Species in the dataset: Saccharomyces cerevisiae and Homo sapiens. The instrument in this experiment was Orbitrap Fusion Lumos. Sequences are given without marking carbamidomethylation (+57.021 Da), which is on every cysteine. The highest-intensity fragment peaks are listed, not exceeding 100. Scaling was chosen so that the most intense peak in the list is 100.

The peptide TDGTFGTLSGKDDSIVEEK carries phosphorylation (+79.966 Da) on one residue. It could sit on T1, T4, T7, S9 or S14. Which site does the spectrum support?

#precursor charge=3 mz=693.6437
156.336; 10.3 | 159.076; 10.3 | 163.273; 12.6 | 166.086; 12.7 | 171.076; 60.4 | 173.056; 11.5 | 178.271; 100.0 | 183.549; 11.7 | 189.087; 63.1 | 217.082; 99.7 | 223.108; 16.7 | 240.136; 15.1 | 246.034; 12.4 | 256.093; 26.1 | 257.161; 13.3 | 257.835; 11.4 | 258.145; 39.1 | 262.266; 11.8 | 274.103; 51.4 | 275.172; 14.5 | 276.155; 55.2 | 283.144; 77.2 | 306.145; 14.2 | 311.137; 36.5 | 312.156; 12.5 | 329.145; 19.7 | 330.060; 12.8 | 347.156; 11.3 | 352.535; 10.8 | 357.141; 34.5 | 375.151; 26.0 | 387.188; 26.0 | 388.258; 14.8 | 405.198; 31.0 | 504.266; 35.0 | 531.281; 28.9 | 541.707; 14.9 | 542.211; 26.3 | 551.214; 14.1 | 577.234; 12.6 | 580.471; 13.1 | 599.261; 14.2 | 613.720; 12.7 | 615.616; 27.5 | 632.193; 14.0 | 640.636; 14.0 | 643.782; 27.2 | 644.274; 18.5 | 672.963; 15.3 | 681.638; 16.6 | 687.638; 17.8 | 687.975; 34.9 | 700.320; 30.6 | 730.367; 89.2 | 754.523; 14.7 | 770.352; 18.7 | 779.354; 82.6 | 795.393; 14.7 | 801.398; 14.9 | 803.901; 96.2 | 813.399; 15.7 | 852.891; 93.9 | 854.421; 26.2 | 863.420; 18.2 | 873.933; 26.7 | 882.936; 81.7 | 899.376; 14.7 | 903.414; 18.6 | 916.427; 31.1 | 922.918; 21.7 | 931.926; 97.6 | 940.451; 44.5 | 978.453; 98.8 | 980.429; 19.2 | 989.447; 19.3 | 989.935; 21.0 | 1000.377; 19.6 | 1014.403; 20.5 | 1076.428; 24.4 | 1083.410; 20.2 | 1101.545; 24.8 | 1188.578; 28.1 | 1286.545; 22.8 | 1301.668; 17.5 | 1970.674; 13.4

The peptide is TDGTFGTLSGKDDS(ph)IVEEK; the site is S14. S14, not S9, is consistent with y7 at 899.376 and y8 at 1014.403. There is a fit between y11^2 at 643.782, y12^2 at 700.320 and y11 at 1286.545 and S14, and none between y11^2 at 643.782, y12^2 at 700.320 and y11 at 1286.545 and T7. The modification must be on S14, not on T4, to fit y11^2 at 643.782, y12^2 at 700.320 and y15^2 at 852.891.

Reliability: 0.99
Peaks accounted for: 217.082 (b2), 931.926 (y17^2), 803.901 (y15-H3PO4^2), 852.891 (y15^2), 730.367 (y14-H3PO4^2), 779.354 (y14^2), 882.936 (y17-H3PO4^2), 189.087 (a2), 276.155 (y2), 274.103 (b3), 940.451 (y18-H3PO4^2), 258.145 (y2-H2O), 504.266 (y4), 687.975 (p-NH3^3), 357.141 (b4-H2O), 916.427 (y8-H3PO4), 405.198 (y3), 700.320 (y12^2), 1188.578 (y11-H3PO4), 643.782 (y11^2), 854.421 (y16-H3PO4^2), 256.093 (b3-H2O), 387.188 (y3-H2O), 375.151 (b4), 1101.545 (y10-H3PO4), 1286.545 (y11), 922.918 (y17-H2O^2), 989.935 (y18^2 isotope), 1014.403 (y8), 989.447 (y18^2), 980.429 (y18-H2O^2), 770.352 (y14-H2O^2), 903.414 (y16^2), 644.274 (y11^2 isotope), 687.638 (p-H2O^3), 1301.668 (y12-H3PO4), 801.398 (y7-H3PO4), 899.376 (y7), 306.145 (int(GTF)), 173.056 (int(DG)), 347.156 (a4), 159.076 (int(GT))